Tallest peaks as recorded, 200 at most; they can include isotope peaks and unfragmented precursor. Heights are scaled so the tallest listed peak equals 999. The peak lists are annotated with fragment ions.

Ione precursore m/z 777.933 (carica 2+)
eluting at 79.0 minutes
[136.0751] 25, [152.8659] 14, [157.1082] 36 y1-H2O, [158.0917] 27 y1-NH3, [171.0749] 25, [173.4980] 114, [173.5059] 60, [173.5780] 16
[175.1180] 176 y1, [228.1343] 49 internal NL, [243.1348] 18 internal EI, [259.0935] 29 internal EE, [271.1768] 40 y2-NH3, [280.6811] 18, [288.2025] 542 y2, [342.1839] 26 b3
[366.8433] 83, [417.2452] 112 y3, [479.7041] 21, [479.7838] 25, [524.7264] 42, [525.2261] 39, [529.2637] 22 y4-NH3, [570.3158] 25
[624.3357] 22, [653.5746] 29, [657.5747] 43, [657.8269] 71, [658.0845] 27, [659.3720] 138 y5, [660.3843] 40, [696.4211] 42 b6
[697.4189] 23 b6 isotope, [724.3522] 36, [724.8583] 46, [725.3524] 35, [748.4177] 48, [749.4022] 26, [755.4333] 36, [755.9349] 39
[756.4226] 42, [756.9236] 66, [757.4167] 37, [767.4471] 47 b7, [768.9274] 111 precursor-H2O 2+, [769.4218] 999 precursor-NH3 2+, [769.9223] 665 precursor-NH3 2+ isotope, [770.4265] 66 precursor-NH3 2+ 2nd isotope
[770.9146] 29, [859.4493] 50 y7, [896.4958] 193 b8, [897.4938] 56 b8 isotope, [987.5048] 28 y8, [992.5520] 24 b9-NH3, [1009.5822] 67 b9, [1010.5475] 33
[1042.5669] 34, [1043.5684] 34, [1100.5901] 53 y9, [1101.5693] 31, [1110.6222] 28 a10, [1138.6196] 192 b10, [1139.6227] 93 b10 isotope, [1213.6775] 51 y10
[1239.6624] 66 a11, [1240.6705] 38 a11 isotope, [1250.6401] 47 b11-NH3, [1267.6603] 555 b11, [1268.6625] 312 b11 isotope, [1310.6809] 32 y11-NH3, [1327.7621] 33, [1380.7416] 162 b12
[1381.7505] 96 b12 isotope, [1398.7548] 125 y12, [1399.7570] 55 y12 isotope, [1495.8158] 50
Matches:
- RANLLQAEIEELR (secure, 99%)
Chemical formula: C66H115N21O22; Bond coverage: 11 of 12; Neutral mass: 1553.851 Da; Order not shown by the fragments: A2-N3

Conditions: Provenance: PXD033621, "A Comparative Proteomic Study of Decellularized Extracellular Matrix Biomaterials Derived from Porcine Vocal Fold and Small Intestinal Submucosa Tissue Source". The sample under study is from Sus scrofa. Experimental condition: material: vocal fold; treatment: native (not decellularized). The sample was digested using trypsin. Instrument: Orbitrap Fusion.